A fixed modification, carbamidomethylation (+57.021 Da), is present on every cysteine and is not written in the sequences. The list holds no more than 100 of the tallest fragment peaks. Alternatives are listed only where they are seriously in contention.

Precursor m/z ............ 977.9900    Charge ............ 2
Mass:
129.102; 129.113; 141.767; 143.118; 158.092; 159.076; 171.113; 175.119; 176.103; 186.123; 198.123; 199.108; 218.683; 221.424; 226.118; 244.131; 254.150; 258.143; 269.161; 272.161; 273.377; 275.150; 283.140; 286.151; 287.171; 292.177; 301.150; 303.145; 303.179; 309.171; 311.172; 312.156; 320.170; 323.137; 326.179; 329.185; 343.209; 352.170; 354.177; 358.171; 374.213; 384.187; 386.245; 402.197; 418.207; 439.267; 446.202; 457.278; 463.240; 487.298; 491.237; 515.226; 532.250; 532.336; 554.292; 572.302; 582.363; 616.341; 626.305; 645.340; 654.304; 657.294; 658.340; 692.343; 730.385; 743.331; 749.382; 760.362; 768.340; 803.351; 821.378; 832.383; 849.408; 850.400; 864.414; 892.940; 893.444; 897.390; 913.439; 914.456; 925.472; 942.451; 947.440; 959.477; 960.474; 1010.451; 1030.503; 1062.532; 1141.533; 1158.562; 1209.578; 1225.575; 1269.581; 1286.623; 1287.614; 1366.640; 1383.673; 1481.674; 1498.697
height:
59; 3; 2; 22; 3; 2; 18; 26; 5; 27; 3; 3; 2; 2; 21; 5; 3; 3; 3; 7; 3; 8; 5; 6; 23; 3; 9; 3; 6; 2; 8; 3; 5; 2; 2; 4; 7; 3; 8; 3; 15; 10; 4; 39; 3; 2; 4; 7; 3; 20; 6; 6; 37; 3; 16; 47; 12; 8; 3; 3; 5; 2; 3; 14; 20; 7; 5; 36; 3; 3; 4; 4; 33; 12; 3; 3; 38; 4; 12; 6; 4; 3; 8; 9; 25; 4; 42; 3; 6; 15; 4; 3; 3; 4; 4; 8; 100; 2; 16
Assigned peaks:
- 175.119: y1
- 303.179: y2
- 374.213: y3
- 487.298: y4
- 616.341: y5
- 730.385: y6
- 893.444: y7
- 1030.503: y8
- 1158.562: y9
- 1286.623: y10
- 1383.673: y11
- 692.343: y11++
- 1498.697: y12
- 892.940: y15++
- 171.113: b2
- 272.161: b3
- 329.185: b4
- 457.278: b5
- 572.302: b6
- 925.472: b9
- 463.240: b9++
- 1062.532: b10
- 158.092: y1-NH3
- 286.151: y2-NH3
- 1141.533: y9-NH3
- 1269.581: y10-NH3
- 1366.640: y11-NH3
- 1481.674: y12-NH3
- 254.150: b3-H2O
- 311.172: b4-H2O
- 439.267: b5-H2O
- 554.292: b6-H2O
- 143.118: a2
- 159.076: int. TG
- 186.123: int. GK
- 198.123: int. PQ-CO
- 226.118: int. PQ
- 244.131: int. KD
- 258.143: int. VTG
- 269.161: int. TGK-H2O
- 287.171: int. TGK
- 301.150: int. GKD
- 354.177: int. PQQ
- 402.197: int. TGKD
- 491.237: int. PQQH
- 654.304: int. PQQHY
- 768.340: int. PQQHYN
- 129.113: Imm-R
Match: AVTGKDPQQHYNELAQR
Chance of being right: 99%
Molecular formula: C83H131N27O28 | Calculated mass: 1953.9657 Da | Intensity explained: 62% | Bond coverage: 15 of 16 | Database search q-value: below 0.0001 | Protein's organism: Proteus mirabilis | Observed mass: 1953.965 Da

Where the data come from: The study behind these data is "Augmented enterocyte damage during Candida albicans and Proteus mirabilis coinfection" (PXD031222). The study's record names Candida albicans and Proteus mirabilis HI4320. The sample: strain: HI4320; medium: KBM cell culture medium; treatment: none (unconditioned medium); time: 5 h. The digesting enzyme was trypsin. The data come from Q Exactive HF.